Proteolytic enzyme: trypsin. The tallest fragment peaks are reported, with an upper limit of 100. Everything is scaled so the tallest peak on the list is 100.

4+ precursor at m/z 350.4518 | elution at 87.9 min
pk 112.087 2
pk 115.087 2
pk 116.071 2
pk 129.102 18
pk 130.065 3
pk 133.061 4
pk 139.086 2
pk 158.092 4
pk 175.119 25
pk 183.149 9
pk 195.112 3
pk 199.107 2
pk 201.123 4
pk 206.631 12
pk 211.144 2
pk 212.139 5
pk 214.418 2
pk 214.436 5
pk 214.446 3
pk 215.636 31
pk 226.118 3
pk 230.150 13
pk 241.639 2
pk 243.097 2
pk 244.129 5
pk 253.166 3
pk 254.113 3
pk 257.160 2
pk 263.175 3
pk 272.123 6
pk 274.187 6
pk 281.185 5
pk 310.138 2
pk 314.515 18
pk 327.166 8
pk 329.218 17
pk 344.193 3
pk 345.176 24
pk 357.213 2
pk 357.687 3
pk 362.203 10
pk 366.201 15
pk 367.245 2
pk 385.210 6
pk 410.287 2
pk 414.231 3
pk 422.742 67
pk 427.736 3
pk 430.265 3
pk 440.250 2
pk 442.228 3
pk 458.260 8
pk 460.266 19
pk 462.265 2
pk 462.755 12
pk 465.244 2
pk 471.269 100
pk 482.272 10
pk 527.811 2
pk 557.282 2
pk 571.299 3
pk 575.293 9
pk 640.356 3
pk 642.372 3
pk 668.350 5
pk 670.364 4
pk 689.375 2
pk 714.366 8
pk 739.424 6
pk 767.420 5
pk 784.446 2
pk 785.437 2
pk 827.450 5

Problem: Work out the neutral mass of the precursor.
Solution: 1397.778 Da [(m/z − 1.00728) × 4].

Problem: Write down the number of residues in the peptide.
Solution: Residue count: 11.

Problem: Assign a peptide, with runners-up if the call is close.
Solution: TKDIPIRDWVR
Certainty: near certain

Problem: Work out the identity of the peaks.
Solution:
471.269	y7 2+
422.742	y6 2+
175.119	y1
345.176	b3
460.266	y3
314.515	y7 3+
366.201	y5 2+
230.150	b2
462.755	y7-NH3 2+
482.272	internal-PIRD
183.149	internal-IP-CO
575.293	y4
714.366	y5-NH3
458.260	b4
327.166	b3-H2O
274.187	y2
668.350	internal-PIRDW
767.420	internal-PIRDWV
244.129	internal-KD
212.139	b2-H2O
827.450	y6-NH3
158.092	y1-NH3
357.687	y5-NH3 2+
571.299	internal-IRDW
430.265	a4
414.231	y6-NH3 2+
557.282	y4-H2O
367.245	internal-PIR
462.265	y7-H2O 2+
211.144	internal-IP
527.811	y8 2+
440.250	b4-H2O
112.087	R-NH3 immonium
357.213	internal-KDI
257.160	y2-NH3

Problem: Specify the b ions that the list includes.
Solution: b2, b3 and b4.